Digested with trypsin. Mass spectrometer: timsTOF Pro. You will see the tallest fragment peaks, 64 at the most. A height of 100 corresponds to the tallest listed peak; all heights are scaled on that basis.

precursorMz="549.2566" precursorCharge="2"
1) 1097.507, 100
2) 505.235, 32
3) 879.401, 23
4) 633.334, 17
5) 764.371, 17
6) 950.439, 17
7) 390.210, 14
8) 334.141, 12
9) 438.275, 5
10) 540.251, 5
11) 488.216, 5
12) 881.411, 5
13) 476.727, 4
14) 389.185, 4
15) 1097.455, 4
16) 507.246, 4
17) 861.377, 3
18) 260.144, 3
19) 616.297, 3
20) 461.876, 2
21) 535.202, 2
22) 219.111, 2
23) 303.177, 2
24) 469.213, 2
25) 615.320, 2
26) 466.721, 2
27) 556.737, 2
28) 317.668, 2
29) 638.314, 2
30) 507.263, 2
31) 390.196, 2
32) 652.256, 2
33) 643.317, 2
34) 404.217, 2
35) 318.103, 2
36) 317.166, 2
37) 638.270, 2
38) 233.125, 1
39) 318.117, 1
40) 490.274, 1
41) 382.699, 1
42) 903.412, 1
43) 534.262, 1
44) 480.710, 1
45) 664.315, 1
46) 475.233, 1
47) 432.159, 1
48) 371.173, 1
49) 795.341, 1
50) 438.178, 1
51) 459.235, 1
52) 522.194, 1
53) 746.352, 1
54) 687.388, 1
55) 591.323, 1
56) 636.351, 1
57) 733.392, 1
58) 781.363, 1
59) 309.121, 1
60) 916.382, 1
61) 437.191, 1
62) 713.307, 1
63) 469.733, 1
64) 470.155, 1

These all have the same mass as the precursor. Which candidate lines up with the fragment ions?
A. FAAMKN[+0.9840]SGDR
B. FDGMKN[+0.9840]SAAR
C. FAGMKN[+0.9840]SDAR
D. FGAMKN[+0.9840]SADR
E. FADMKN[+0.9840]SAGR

E
How many b and y ions does each candidate match? 4 for A, 1 for B, 3 for C, 1 for D and 11 for E.

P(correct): 99%
Explained peaks: b(2) = 219.11; MK internal = 260.14; y(3) = 303.18; y(6)^2 = 317.17; b(3) = 334.14; y(4) = 390.21; y(9)-18^2 = 466.72; y(5)-17 = 488.22; y(5) = 505.24; prec-18^2 = 540.25; y(6)-18 = 615.32; y(6)-17 = 616.30; y(6) = 633.33; y(7)-18 = 746.35; y(7) = 764.37; b(7) = 795.34; y(8)-18 = 861.38; y(8) = 879.40; y(9) = 950.44; prec = 1097.51